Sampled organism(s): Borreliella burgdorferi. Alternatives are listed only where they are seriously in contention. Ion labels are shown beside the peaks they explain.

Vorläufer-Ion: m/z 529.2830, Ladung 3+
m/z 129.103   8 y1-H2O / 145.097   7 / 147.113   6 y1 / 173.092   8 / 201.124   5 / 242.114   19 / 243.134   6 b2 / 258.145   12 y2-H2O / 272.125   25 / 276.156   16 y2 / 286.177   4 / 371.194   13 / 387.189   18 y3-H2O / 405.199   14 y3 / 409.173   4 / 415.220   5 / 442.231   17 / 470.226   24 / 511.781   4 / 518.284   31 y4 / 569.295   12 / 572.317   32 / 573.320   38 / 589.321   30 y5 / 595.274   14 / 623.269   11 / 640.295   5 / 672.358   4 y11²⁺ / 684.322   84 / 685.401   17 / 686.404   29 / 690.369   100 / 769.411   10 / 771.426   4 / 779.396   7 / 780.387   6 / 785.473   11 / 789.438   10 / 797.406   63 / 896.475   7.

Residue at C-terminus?
K, that is, lysine.

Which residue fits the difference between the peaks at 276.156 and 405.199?
Between the peaks lies a gap of 129.043, matching glutamate (E), for which the residue mass is 129.043.

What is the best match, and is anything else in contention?
(ac)-SIVEQRLEALEEK (prob. 0.90)

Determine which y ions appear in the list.
y1, y2, y3, y4, y5 and y11.

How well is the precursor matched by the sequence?
The calculated m/z comes out at 529.2859, for an error of -5.5 ppm.

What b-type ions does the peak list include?
b2.

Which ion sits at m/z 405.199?
m/z 405.199 is identified as y3, representing the last 3 residues (EEK), charge 1+.